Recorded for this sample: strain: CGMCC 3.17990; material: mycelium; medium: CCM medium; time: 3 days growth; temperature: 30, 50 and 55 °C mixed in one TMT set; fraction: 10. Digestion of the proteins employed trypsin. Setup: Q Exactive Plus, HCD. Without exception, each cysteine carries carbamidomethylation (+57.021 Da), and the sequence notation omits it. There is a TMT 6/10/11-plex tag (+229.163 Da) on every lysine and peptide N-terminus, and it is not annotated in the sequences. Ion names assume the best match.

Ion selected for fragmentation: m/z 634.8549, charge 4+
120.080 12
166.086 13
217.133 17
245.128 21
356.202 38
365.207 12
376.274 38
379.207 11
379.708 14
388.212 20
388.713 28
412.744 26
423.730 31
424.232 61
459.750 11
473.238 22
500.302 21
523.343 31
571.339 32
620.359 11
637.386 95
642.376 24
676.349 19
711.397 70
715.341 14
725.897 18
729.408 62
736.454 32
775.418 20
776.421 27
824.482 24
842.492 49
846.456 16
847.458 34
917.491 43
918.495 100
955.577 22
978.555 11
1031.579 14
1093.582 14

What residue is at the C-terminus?
Lysine [K].

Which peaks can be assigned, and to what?
376.274: y1; 523.343: y2; 637.386: y3; 736.454: y4; 978.555: y6; 1093.582: y7; 725.897: y10^2; 500.302: b4; 571.339: b5; 642.376: b6; 729.408: b7; 842.492: b8; 955.577: b9; 620.359: y3-NH3; 711.397: b7-H2O; 824.482: b8-H2O; 217.133: internal PF-CO; 245.128: internal PF; 473.238: internal PFLD; 715.341: internal PFLDNQ; 120.080: imm F

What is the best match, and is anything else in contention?
- AAGAAASLIMPFLDNQVNFK (confidence 0.99)

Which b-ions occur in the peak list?
b4, b5, b6, b7, b8 and b9.